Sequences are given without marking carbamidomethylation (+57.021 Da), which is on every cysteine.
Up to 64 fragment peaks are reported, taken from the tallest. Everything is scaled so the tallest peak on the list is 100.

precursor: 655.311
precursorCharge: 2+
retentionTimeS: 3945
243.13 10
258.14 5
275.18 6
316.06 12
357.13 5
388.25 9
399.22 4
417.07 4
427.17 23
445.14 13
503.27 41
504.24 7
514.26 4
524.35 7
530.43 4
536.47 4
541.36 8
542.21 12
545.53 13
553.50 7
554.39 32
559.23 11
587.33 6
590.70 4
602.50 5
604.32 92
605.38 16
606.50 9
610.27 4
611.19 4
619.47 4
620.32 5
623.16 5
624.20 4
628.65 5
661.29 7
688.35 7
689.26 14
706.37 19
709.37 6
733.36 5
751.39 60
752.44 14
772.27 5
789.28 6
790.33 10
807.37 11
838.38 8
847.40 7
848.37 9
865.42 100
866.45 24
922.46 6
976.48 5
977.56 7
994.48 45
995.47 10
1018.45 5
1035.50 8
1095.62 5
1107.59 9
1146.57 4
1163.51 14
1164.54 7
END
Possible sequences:
- SDLENFTDLQK | fairly confident
Molecular formula: C56H88N14O22 | Matched intensity: 82% | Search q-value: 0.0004 | Measured neutral mass: 1308.607 Da
Fragment annotation: 258.14 (y2-NH3+); 275.18 (y2+); 316.06 (b3+); 388.25 (y3+); 427.17 (b4-H2O+); 445.14 (b4+); 503.27 (y4+); 504.24 (y4+ iso1); 541.36 (b5-H2O+); 542.21 (b5-NH3+); 554.39 (y9++); 559.23 (b5+); 587.33 (y5-NH3+); 604.32 (y5+); 605.38 (y5+ iso1); 688.35 (b6-H2O+); 689.26 (b6-NH3+); 706.37 (b6+); 733.36 (y6-H2O+); 751.39 (y6+); 752.44 (y6+ iso1); 789.28 (b7-H2O+); 790.33 (b7-NH3+); 807.37 (b7+); 847.40 (y7-H2O+); 848.37 (y7-NH3+); 865.42 (y7+); 866.45 (y7+ iso1); 922.46 (b8+); 976.48 (y8-H2O+); 994.48 (y8+); 995.47 (y8+ iso1); 1018.45 (b9-NH3+); 1035.50 (b9+); 1107.59 (y9+); 1146.57 (b10-NH3+); 1163.51 (b10+); 1164.54 (b10+ iso1)

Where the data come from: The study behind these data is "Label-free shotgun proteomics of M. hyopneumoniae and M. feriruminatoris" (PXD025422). The study covers Mesomycoplasma hyopneumoniae 232 and Mycoplasma feriruminatoris. Experimental condition: strain: 232; material: cells; medium: Hayflick medium without glucose with 0.5% sodium pyruvate; time: 48 h growth. The proteins were cleaved with trypsin. Measured on LTQ Orbitrap Velos (CID). The fragment scans are low resolution (about ±0.5 m/z).